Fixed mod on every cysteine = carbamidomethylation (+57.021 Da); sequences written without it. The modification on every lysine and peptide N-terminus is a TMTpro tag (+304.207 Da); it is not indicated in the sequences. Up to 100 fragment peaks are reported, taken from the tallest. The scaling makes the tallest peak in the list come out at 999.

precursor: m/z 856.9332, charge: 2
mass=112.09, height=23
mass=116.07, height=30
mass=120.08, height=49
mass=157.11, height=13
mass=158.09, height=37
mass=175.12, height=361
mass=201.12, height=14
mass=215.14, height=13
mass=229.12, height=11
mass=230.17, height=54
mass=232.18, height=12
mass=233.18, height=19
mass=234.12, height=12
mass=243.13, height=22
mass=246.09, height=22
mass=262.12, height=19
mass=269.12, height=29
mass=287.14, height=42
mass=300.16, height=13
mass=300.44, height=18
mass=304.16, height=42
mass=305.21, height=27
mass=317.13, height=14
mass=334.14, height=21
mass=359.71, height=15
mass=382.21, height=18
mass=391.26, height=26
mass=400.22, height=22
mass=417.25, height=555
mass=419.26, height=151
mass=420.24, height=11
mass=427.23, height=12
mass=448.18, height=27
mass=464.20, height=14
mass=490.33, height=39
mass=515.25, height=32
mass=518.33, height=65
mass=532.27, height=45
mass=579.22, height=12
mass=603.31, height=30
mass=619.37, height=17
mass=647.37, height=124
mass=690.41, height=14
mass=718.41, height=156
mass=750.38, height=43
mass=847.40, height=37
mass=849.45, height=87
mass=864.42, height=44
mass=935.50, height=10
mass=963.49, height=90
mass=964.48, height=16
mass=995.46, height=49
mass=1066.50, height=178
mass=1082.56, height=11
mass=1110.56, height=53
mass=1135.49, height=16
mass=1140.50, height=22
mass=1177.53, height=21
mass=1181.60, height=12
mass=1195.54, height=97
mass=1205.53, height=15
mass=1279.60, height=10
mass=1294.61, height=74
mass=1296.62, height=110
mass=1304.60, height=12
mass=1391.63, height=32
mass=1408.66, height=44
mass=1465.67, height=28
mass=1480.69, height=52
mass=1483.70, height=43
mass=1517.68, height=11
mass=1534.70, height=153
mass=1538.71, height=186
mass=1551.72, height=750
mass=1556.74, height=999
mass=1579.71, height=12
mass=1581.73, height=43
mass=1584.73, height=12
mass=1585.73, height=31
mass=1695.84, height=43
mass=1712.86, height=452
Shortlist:
* NVEAMNFADIER: 99%
Modified residues: only the fixed ones
Mass error: -0.3 ppm
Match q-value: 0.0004
From protein: Dihydrolipoyllysine-residue succinyltransferase component of 2-oxoglutarate dehydrogenase complex, mitochondrial (DLST, P36957)
Residues: 334-345
Protein's organism: Homo sapiens
Measured neutral mass: 1711.852 Da
Peak identities: 175.12 is y1; 304.16 is y2; 417.25 is y3; 532.27 is y4; 603.31 is y5; 750.38 is y6; 864.42 is y7; 995.46 is y8; 1066.50 is y9; 1195.54 is y10; 1294.61 is y11; 419.26 is b1; 518.33 is b2; 647.37 is b3; 718.41 is b4; 849.45 is b5; 963.49 is b6; 1110.56 is b7; 1181.60 is b8; 1296.62 is b9; 157.11 is y1-H2O; 158.09 is y1-NH3; 287.14 is y2-NH3; 400.22 is y3-NH3; 515.25 is y4-NH3; 847.40 is y7-NH3; 1177.53 is y10-H2O; 1279.60 is b9-NH3; 391.26 is a1; 490.33 is a2; 619.37 is a3; 690.41 is a4; 935.50 is a6; 1082.56 is a7; 1712.86 is precursor; 201.12 is internal-VE-CO; 215.14 is internal-IE-CO; 229.12 is internal-VE; 234.12 is internal-NF-CO; 243.13 is internal-IE; 246.09 is internal-MN; 262.12 is internal-NF; 300.16 is internal-VEA; 317.13 is internal-AMN; 334.14 is internal-FAD; 448.18 is internal-NFAD; 464.20 is internal-AMNF; 112.09 is immonium R-NH3; 120.08 is immonium F; 305.21 is intact tag

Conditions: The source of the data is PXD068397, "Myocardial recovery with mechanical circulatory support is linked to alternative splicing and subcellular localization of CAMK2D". Biological source: Homo sapiens. Protease: trypsin. Mass spectrometer: Q Exactive HF-X. The software merged each recognised isotope cluster into one peak at charge 1.